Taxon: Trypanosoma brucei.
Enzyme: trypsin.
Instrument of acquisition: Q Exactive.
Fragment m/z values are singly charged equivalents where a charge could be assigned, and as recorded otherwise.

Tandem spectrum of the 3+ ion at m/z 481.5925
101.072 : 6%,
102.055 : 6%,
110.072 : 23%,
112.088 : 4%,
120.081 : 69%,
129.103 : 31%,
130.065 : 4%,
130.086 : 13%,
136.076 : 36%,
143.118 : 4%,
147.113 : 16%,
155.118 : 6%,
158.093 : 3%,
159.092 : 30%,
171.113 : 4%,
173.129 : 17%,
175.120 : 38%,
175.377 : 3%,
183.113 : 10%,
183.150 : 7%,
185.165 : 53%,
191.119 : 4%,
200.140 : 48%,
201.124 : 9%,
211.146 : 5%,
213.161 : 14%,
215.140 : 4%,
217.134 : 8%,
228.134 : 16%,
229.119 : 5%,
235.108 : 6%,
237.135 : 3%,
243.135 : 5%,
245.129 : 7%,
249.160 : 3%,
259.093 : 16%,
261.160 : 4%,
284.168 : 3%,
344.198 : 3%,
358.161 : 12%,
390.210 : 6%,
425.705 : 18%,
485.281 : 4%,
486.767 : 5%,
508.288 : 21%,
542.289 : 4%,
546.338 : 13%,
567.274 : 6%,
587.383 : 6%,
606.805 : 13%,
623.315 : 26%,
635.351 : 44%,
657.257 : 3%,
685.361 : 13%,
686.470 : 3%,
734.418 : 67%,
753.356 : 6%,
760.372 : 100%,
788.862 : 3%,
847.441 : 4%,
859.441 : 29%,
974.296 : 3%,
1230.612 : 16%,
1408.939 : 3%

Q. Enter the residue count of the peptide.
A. It contains 12 residues.

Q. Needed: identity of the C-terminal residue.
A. Residue: arginine (R).

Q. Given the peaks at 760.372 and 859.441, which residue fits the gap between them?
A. With a residue mass of 99.068, valine (V) matches the gap of 99.069.

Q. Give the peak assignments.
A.
175.12,y1+ +R
508.29,y4+ +FVS
623.32,y5+ +D
760.37,y6+ +H
859.44,y7+ +V
486.77,y8++ +I
1230.61,y10+ +EE
213.16,b2+ +IV
158.09,y1-NH3+
606.81,y10-H2O++
185.17,a2+
201.12,internal VE-CO
215.14,internal EI-CO
229.12,internal VE
237.14,internal VH
243.14,internal EI
259.09,internal EE
358.16,internal VEE
102.06,E immonium
110.07,H immonium
112.09,R-NH3 immonium
120.08,F immonium

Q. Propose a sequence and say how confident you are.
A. IVEEIVHDFVSR, probability 99%

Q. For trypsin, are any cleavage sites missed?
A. It has none.

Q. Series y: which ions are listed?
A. y1, y4, y5, y6, y7, y8 and y10.

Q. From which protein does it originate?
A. SRP9 domain-containing protein (25N14.70, Q586L2), residues 74 to 85.

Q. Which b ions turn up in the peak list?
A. b2.